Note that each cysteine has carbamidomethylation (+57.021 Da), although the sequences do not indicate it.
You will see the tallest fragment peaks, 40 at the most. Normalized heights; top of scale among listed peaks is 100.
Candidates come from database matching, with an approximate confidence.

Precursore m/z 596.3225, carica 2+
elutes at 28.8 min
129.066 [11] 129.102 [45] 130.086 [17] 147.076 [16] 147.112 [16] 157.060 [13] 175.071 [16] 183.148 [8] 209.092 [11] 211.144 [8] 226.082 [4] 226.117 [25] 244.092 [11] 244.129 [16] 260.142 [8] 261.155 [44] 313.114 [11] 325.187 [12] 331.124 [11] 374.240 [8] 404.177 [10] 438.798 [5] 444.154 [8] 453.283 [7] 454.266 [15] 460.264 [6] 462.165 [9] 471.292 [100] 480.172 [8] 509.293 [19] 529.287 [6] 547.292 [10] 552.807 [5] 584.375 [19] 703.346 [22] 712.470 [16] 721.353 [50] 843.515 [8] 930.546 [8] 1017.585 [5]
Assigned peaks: 129.102 (y1-18), 130.086 (y1-17), 147.076 (a2), 147.112 (y1), 157.060 (b2-18), 175.071 (b2), 183.148 (int(IP-28)), 211.144 (int(IP)), 244.092 (b3-18), 244.129 (y2-17), 260.142 (int(MK)), 261.155 (y2), 325.187 (int(PLN)), 331.124 (b4-18), 374.240 (y3), 453.283 (y4-18), 454.266 (y4-17), 462.165 (b5-18), 471.292 (y4), 480.172 (b5), 509.293 (y9(2+)), 552.807 (y10(2+)), 584.375 (y5), 703.346 (b7-18), 712.470 (y6), 721.353 (b7), 843.515 (y7), 930.546 (y8)
Leading candidate: SSSSMKIPLNK
Estimated confidence: secure
Also possible: none in contention
PTMs: none
Formula: C50H90N14O17S
Monoisotopic mass: 1190.6329 Da
Error: -2.1 ppm
Explained intensity: 83%
Bond coverage: 10 of 10
Organism: Homo sapiens
Order not fixed by the main ion series: none

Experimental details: Material from Homo sapiens was analysed. Ion dissociation was performed by HCD.